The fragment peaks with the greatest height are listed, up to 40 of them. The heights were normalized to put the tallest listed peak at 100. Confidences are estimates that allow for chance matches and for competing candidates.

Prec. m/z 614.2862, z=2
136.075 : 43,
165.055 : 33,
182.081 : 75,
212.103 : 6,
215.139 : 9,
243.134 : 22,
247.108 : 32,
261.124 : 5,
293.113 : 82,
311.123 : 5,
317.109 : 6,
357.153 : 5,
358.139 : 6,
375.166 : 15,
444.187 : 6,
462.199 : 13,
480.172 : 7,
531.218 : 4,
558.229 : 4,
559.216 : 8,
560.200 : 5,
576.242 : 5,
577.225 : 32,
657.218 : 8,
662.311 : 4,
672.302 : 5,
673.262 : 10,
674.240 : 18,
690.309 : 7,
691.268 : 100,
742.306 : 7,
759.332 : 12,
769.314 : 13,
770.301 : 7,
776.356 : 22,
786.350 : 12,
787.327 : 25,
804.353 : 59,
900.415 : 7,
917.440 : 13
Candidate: NPYSNDILEY [0.99]
Monoisotopic mass: 1226.5455 Da; Precursor error: +10.0 ppm; Cleavages seen: 8 of 9; Source protein: Centrosomal protein of 41 kDa (CEP41, Q9BYV8); Observed mass: 1226.558 Da; Stretches of unproven order: N1-P2
Ion assignments: 136.075 is imm(Y), 182.081 is y1, 212.103 is b2, 215.139 is internal LE-CO, 243.134 is internal LE, 261.124 is internal PY, 293.113 is y2-H2O, 311.123 is y2, 317.109 is internal SND, 357.153 is b3-H2O, 358.139 is b3-NH3, 375.166 is b3, 444.187 is b4-H2O, 462.199 is b4, 480.172 is internal YSND, 558.229 is b5-H2O, 559.216 is b5-NH3, 576.242 is b5, 577.225 is internal PYSND, 673.262 is b6-H2O, 674.240 is b6-NH3, 690.309 is internal PYSNDI, 691.268 is b6, 776.356 is a7, 787.327 is b7-NH3, 804.353 is b7, 900.415 is b8-NH3, 917.440 is b8

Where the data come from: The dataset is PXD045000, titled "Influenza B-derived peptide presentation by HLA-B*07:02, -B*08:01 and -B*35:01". Source species: Homo sapiens. Experimental condition: strain: C1R.B*35:01; material: B-lymphoblastoid cells; genotype: transfected with HLA-B*35:01; treatment: uninfected; extract: HLA class I peptides immunopurified with W6/32 antibody; fraction: pool 1. No protease was used to prepare these peptides. Measurements were performed with Q Exactive as the instrument.